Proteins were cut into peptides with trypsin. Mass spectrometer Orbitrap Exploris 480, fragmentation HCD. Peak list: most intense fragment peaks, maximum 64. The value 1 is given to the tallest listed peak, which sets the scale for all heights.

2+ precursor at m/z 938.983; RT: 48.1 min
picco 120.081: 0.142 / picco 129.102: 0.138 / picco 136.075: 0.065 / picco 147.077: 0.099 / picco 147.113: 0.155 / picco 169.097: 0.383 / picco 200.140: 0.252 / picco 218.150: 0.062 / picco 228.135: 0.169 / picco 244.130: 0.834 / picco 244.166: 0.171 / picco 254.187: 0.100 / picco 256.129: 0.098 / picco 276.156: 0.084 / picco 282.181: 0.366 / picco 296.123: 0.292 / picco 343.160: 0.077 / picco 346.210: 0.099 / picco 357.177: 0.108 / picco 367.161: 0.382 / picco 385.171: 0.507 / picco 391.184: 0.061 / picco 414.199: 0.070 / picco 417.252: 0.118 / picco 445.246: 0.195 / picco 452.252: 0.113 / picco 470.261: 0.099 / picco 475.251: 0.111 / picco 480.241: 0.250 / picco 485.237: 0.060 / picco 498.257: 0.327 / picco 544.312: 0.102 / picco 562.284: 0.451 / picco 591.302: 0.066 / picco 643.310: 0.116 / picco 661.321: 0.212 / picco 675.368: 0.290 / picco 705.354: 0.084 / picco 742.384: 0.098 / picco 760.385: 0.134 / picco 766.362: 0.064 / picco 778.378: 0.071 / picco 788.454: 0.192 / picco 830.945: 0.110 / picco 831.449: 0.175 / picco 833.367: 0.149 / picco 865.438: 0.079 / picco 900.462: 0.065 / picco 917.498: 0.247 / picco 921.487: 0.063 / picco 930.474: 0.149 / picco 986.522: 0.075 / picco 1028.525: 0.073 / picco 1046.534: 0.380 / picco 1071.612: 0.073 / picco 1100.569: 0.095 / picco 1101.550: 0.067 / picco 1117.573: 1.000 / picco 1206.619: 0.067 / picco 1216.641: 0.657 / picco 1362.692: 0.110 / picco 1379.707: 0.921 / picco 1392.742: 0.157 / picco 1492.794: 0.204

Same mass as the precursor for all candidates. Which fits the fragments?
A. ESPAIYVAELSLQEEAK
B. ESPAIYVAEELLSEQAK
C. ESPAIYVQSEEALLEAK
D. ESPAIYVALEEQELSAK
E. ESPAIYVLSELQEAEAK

ESPAIYVAEELLSEQAK (B). Matches (b and y ions) = 13 for A, 18 for B, 11 for C, 13 for D and 11 for E.

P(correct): 0.99
Assignments: 147.113 = y1, 218.150 = y2, 346.210 = y3, 475.251 = y4, 562.284 = y5, 675.368 = y6, 788.454 = y7, 917.498 = y8, 1046.534 = y9, 1117.573 = y10, 1216.641 = y11, 1379.707 = y12, 1492.794 = y13, 830.945 = y15^2, 385.171 = b4, 498.257 = b5, 661.321 = b6, 760.385 = b7, 129.102 = y1-H2O, 200.140 = y2-H2O, 900.462 = y8-NH3, 1028.525 = y9-H2O, 1362.692 = y12-NH3, 296.123 = b3-H2O, 367.161 = b4-H2O, 480.241 = b5-H2O, 643.310 = b6-H2O, 742.384 = b7-H2O, 357.177 = a4, 470.261 = a5, 930.474 = p-NH3^2, 169.097 = int PA, 256.129 = int SPA, 282.181 = int PAI, 445.246 = int PAIY, 544.312 = int PAIYV, 136.075 = immonium Y, 831.449 = y15^2 iso1